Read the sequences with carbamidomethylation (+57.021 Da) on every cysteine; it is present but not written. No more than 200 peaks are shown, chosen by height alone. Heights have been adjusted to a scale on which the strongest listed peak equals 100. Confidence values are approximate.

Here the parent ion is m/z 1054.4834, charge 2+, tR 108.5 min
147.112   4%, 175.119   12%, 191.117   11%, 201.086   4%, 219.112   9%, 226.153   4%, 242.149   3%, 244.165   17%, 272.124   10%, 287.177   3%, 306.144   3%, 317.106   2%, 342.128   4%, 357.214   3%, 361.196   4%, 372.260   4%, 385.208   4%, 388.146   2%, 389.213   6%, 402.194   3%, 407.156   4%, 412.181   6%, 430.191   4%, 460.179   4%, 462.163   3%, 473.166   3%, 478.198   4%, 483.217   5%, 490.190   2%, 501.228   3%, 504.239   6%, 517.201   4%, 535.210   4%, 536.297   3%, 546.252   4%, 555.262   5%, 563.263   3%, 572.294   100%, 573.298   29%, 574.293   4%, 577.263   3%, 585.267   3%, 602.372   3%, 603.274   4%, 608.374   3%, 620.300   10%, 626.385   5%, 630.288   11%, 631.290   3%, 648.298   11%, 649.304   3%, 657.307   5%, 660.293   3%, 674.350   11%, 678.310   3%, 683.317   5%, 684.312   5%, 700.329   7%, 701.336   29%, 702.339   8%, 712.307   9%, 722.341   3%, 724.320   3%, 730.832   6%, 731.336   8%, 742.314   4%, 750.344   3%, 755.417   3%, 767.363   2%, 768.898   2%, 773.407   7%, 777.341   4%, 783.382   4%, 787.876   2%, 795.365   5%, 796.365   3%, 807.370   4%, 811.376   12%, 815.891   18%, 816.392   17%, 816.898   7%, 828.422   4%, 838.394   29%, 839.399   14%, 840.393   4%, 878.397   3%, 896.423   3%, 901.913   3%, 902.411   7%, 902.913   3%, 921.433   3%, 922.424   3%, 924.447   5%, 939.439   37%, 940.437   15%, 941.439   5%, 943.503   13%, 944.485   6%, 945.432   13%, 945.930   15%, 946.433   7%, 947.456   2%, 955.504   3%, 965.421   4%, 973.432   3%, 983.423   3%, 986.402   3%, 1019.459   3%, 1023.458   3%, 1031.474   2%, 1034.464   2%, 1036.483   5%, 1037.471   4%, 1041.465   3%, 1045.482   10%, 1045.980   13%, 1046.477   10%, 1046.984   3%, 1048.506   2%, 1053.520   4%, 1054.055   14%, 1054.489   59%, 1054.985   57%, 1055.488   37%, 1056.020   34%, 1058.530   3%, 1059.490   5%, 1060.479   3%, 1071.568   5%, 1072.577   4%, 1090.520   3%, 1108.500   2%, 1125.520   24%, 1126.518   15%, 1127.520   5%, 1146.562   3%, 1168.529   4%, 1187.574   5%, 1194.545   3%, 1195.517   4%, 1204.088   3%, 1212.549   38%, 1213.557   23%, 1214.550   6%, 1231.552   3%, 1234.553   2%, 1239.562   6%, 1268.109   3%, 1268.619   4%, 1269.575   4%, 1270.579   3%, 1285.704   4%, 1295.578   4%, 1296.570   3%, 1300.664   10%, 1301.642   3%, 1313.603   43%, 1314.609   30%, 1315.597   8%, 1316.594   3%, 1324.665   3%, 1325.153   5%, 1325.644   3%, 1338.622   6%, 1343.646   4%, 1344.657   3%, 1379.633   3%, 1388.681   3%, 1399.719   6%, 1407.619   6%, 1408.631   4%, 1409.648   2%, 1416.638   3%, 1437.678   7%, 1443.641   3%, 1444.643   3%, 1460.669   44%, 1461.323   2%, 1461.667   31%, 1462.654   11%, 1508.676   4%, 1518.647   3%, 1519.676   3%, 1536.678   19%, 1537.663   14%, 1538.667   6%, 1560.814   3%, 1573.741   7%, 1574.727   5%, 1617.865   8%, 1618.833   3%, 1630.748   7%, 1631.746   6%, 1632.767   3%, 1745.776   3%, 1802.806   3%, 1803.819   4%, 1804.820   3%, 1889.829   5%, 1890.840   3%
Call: AFSGDGLFTSWTHEPNWR 0.99
PTMs: none
Calculated mass: 2106.9548 Da
Error: -1.2 ppm
Backbone bonds with an ion: 15 of 17
Organism: Bacillus atrophaeus
Neutral mass: 2106.952 Da
Explained peaks: y1 at 175.119, y2 at 361.196, y4 at 572.294, y5 at 701.336, y6 at 838.394, y7 at 939.439, y8 at 1125.520, y9 at 1212.549, y10 at 1313.603, y10^2+ at 657.307, y11 at 1460.669, y11^2+ at 730.832, y12 at 1573.741, y13 at 1630.748, y13^2+ at 815.891, y14 at 1745.776, y15 at 1802.806, y15^2+ at 901.913, y16 at 1889.829, y16^2+ at 945.432, b2 at 219.112, b3 at 306.144, b5 at 478.198, b6 at 535.210, b7 at 648.298, b8 at 795.365, b9 at 896.423, b13 at 1407.619, b14 at 1536.678, y4-NH3 at 555.262, y5-H2O at 683.317, y7-H2O at 921.433, y7-NH3 at 922.424, y8-NH3 at 1108.500, y9-H2O at 1194.545, y9-NH3 at 1195.517, y10-H2O at 1295.578, y11-NH3 at 1443.641, y13-NH3^2+ at 807.370, b5-H2O at 460.179, b6-H2O at 517.201, b7-H2O at 630.288, b9-H2O at 878.397, b10-H2O at 965.421, b14-H2O at 1518.647, a2 at 191.117, a7 at 620.300, a13 at 1379.633, a14 at 1508.676, parent-H2O^2+ at 1045.482, parent^2+ at 1054.489, internal SGDG at 317.106, internal FSGD at 407.156, y4 M+1 at 573.298, b7-H2O M+1 at 631.290, b7 M+1 at 649.304, y5 M+1 at 702.339, y11^2+ M+1 at 731.336, b8 M+1 at 796.365, y13^2+ M+1 at 816.392, y13^2+ M+2 at 816.898, y6 M+1 at 839.399, y7 M+1 at 940.437, y7 M+2 at 941.439, y16^2+ M+1 at 945.930, y16^2+ M+2 at 946.433, parent-H2O^2+ M+1 at 1045.980, parent-H2O^2+ M+2 at 1046.477, parent-H2O^2+ M+3 at 1046.984, parent^2+ M+1 at 1054.985, parent^2+ M+2 at 1055.488, y8 M+1 at 1126.518, y8 M+2 at 1127.520, y9 M+1 at 1213.557, y9 M+2 at 1214.550, y10-H2O M+1 at 1296.570, y10 M+1 at 1314.609, b13 M+1 at 1408.631, y11-NH3 M+1 at 1444.643, y11 M+1 at 1461.667, y13 M+1 at 1631.746, y15 M+1 at 1803.819, y15 M+2 at 1804.820, y16 M+1 at 1890.840

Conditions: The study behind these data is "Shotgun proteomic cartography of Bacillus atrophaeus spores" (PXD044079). Taxonomy: Bacillus atrophaeus ATCC 9372. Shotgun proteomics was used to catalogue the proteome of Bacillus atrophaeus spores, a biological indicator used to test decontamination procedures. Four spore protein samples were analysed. Sample details: strain: ATCC 9372; material: spores; extract: SDS-PAGE single band, trypsin digest. Proteins were cut into peptides with trypsin. Source instrument: Q Exactive HF.